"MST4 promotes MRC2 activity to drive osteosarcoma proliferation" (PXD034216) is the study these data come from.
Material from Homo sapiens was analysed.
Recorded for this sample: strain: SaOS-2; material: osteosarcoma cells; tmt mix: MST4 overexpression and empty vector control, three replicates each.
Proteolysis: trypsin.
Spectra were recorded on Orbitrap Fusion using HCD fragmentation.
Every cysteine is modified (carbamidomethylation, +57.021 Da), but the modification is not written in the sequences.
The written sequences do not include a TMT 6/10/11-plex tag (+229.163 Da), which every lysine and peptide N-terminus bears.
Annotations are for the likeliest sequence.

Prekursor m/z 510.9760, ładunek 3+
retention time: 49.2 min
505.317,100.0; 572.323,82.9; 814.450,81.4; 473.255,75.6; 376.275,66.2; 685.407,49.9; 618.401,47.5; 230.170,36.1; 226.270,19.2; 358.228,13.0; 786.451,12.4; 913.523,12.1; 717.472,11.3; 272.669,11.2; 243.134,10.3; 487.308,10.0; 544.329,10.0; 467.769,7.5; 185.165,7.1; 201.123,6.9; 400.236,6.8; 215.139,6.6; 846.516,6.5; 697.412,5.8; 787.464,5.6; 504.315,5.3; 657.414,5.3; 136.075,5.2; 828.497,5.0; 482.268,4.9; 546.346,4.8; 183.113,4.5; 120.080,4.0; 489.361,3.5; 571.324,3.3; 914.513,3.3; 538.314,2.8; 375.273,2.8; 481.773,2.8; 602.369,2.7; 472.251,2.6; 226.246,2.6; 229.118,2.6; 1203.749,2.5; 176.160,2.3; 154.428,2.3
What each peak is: 201.12 is int. EV-CO, 215.14 is int. IE-CO, 229.12 is int. EV, 230.17 is intact tag, 243.13 is int. IE, 358.23 is b1, 376.28 is y1, 473.26 is b2, 487.31 is y2-H2O, 505.32 is y2, 544.33 is a3, 572.32 is b3, 618.40 is y3, 657.41 is a4, 685.41 is b4, 717.47 is y4, 786.45 is a5, 814.45 is b5, 828.50 is y5-H2O, 846.52 is y5, 913.52 is b6
Shortlist:
- QDVIEVIEK (confident, 99%)
Formula: C63[13C]8H121N13[15N]2O21; Calculated mass: 1529.9071 Da; Precursor mass error: -0.6 ppm; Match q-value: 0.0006; Residues whose order the peaks leave open: none